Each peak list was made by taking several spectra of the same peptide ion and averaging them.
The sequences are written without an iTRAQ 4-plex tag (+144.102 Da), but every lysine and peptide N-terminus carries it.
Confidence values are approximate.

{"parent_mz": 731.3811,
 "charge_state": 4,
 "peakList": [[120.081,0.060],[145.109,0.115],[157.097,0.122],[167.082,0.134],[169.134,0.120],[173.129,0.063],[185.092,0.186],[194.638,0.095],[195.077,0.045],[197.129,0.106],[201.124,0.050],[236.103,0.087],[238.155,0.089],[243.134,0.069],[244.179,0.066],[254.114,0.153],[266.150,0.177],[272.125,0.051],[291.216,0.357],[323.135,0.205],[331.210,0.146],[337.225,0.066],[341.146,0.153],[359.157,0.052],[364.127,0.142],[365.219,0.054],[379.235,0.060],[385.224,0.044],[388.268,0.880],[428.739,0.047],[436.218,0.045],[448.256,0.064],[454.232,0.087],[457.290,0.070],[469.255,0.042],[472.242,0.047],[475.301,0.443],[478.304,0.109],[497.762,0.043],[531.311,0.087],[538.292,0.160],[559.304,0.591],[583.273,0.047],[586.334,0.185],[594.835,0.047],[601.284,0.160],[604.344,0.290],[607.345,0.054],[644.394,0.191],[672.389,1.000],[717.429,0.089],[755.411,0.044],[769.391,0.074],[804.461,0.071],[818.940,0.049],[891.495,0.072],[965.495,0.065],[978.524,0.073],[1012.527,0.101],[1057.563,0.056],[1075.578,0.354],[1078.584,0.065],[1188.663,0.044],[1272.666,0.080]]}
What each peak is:
291.216: y1 +K
388.268: y2 +P
194.638: y2++
475.301: y3 +S
238.155: y3++
604.344: y4 +E
717.429: y5 +L
804.461: y6 +S
891.495: y7 +S
978.524: y8 +S
1075.578: y9 +P
538.292: y9++
1188.663: y10 +L
594.835: y10++
244.179: b1 +V
331.210: b2 +S
559.304: b4 +PM
672.389: b5 +L
1272.666: b11
457.290: y3-H2O
586.334: y4-H2O
1057.563: y9-H2O
1012.527: b9-H2O
531.311: a4
644.394: a5
157.097: int. SP-CO
167.082: int. SP-H2O
169.134: int. PV-CO
173.129: int. SL-CO
185.092: int. SP
197.129: int. PV
201.124: int. SL
243.134: int. LE
254.114: int. PSS-H2O
272.125: int. PSS
359.157: int. PSSS
364.127: int. VS[+79.9663]P
472.242: int. PSSSL
601.284: int. PSSSLE
145.109: cleaved tag
Top hit: VSPMLPSSSLEVS[+79.9663]PVLPSSSLESPK
Confidence in the match: 0.80
Runners-up: VSPMLPSS[+79.9663]SLEVSPVLPSSSLESPK - 0.05; VSPMLPSSS[+79.9663]LEVSPVLPSSSLESPK - 0.05
Localization is not certain.

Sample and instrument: The biological source of the sample is Mus musculus. The spectra were recorded with HCD fragmentation.